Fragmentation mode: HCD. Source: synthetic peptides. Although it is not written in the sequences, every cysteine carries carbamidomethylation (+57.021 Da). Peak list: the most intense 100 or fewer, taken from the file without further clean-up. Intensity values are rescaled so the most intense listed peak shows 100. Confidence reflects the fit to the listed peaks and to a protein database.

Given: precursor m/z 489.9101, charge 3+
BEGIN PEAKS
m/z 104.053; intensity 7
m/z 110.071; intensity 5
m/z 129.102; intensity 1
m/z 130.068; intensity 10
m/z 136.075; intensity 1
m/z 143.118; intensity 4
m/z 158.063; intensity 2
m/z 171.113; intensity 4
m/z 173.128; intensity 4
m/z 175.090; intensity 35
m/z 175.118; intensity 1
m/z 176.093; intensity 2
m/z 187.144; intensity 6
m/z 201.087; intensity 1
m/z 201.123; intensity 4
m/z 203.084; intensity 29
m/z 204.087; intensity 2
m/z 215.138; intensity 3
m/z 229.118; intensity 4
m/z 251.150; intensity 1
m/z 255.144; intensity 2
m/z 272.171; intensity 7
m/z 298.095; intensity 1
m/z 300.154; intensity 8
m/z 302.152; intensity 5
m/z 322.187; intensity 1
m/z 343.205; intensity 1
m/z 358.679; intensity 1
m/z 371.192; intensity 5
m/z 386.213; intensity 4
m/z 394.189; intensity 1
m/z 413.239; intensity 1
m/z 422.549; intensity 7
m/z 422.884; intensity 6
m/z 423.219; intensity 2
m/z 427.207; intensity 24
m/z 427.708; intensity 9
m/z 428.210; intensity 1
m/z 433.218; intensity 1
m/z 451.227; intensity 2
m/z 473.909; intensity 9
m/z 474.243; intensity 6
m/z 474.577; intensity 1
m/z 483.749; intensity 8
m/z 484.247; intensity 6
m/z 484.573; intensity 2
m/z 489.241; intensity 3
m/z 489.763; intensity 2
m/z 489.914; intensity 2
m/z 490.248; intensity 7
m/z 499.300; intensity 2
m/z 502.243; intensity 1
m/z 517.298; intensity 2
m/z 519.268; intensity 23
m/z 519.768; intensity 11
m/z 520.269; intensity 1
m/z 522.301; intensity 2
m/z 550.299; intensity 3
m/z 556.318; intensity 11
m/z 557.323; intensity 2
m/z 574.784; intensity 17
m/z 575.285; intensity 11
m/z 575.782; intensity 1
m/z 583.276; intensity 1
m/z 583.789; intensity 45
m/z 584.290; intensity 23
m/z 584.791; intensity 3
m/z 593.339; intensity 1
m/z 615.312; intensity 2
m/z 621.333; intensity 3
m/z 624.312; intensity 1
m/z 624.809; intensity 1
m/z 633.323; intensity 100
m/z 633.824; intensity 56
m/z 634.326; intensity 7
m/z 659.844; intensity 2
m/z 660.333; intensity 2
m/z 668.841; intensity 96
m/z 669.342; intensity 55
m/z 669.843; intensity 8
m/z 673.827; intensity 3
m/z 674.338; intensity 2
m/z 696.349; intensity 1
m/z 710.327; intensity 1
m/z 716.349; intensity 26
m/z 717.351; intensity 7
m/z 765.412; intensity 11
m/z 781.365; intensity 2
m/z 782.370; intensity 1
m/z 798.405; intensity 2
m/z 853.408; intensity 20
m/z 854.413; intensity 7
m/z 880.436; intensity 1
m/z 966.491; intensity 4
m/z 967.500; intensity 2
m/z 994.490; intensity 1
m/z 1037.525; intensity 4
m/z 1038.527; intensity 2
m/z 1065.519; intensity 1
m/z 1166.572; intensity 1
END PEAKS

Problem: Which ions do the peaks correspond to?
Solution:
175.12 → y1 +R
272.17 → y2 +P
386.21 → y3 +N
499.30 → y4 +L
556.32 → y5 +G
716.35 → y6 +C
358.68 → y6^2
853.41 → y7 +H
427.21 → y7^2
966.49 → y8 +L
483.75 → y8^2
1037.53 → y9 +A
519.27 → y9^2
1166.57 → y10 +E
583.79 → y10^2
633.32 → y11^2 +V
422.55 → y11^3
668.84 → y12^2 +A
203.08 → b2 +MA
302.15 → b3 +V
615.31 → b6 +EAL
255.14 → y2-17
574.78 → y10-18^2
624.31 → y11-18^2
624.81 → y11-17^2
660.33 → y12-17^2
175.09 → a2
489.91 → parent^3
143.12 → internal AV-28
171.11 → internal AV
201.09 → internal EA
201.12 → internal VE-28
229.12 → internal VE
251.15 → internal LH
298.10 → internal HC
300.15 → internal AVE
322.19 → internal ALH
371.19 → internal AVEA
413.24 → internal VEAL
451.23 → internal EALH
104.05 → immonium M
110.07 → immonium H
176.09 → a2 iso1
204.09 → b2 iso1
422.88 → y11^3 iso1
423.22 → y11^3 iso2
427.71 → y7^2 iso1
428.21 → y7^2 iso2
484.25 → y8^2 iso1
519.77 → y9^2 iso1
520.27 → y9^2 iso2
557.32 → y5 iso1
575.29 → y10-18^2 iso1
575.78 → y10-18^2 iso2
584.29 → y10^2 iso1
584.79 → y10^2 iso2
633.82 → y11^2 iso1
634.33 → y11^2 iso2
669.34 → y12^2 iso1
669.84 → y12^2 iso2
717.35 → y6 iso1
854.41 → y7 iso1
967.50 → y8 iso1
1038.53 → y9 iso1

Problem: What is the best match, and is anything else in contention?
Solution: MAVEALHCGLNPR (very high)